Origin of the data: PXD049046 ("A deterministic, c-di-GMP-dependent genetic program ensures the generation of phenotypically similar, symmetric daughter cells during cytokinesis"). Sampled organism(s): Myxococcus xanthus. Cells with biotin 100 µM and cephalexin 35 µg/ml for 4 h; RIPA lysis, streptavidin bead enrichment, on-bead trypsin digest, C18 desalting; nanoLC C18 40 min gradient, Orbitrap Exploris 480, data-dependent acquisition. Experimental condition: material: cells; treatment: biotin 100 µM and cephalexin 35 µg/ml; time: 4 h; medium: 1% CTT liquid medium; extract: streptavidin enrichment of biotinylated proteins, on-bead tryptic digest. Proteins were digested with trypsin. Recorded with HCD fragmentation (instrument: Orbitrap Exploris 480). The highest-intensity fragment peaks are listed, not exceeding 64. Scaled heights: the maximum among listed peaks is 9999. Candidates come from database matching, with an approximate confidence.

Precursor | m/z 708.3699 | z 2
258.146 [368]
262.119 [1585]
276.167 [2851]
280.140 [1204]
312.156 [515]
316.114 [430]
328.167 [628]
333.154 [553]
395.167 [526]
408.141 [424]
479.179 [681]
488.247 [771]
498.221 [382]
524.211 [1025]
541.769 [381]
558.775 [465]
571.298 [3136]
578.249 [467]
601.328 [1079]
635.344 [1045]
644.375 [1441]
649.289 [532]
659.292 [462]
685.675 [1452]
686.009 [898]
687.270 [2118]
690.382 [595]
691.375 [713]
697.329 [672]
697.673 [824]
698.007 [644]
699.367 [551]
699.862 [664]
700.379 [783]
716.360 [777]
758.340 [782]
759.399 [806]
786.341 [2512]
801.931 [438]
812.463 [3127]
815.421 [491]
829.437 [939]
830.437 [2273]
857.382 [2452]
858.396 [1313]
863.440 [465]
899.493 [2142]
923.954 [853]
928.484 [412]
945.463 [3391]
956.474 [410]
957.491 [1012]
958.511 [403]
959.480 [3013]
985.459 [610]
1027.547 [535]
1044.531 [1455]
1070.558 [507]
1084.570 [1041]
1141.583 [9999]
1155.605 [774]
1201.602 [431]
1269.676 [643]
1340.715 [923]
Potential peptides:
* SIEEKIDIPDTR 90%
Theoretical neutral mass: 1414.7304 Da; Precursor mass error: -3.6 ppm; Precursor neutral mass: 1414.725 Da; Stretches of unproven order: S1-K5, P9-D10, T11-R12
Ion assignments:
258.146 [368] n/a
262.119 [1585] n/a
276.167 [2851] y2+
280.140 [1204] n/a
312.156 [515] b3-H2O+
316.114 [430] n/a
328.167 [628] n/a
333.154 [553] n/a
395.167 [526] n/a
408.141 [424] n/a
479.179 [681] n/a
488.247 [771] y4+
498.221 [382] n/a
524.211 [1025] n/a
541.769 [381] n/a
558.775 [465] n/a
571.298 [3136] n/a
578.249 [467] n/a
601.328 [1079] y5+
635.344 [1045] n/a
644.375 [1441] n/a
649.289 [532] n/a
659.292 [462] n/a
685.675 [1452] n/a
686.009 [898] n/a
687.270 [2118] n/a
690.382 [595] n/a
691.375 [713] n/a
697.329 [672] n/a
697.673 [824] n/a
698.007 [644] n/a
699.367 [551] p-H2O++
699.862 [664] p-NH3++
700.379 [783] b6+
716.360 [777] y6+
758.340 [782] n/a
759.399 [806] n/a
786.341 [2512] n/a
801.931 [438] n/a
812.463 [3127] n/a
815.421 [491] b7+
829.437 [939] y7+
830.437 [2273] n/a
857.382 [2452] n/a
858.396 [1313] n/a
863.440 [465] n/a
899.493 [2142] n/a
923.954 [853] n/a
928.484 [412] b8+
945.463 [3391] n/a
956.474 [410] n/a
957.491 [1012] n/a
958.511 [403] n/a
959.480 [3013] n/a
985.459 [610] n/a
1027.547 [535] n/a
1044.531 [1455] n/a
1070.558 [507] n/a
1084.570 [1041] n/a
1141.583 [9999] n/a
1155.605 [774] n/a
1201.602 [431] n/a
1269.676 [643] n/a
1340.715 [923] n/a
Probably co-isolated: AHADEYVAKPVDADQLVER [z=3] - b3+ 280.140, b4+ 395.167, b5+ 524.211, y5+ 644.375, b6+ 687.270, y6+ 759.399, b7+ 786.341, y7+ 830.437, b8+ 857.382, y8+ 945.463, y9+ 1044.531, y10+ 1141.583, y11+ 1269.676, y12+ 1340.715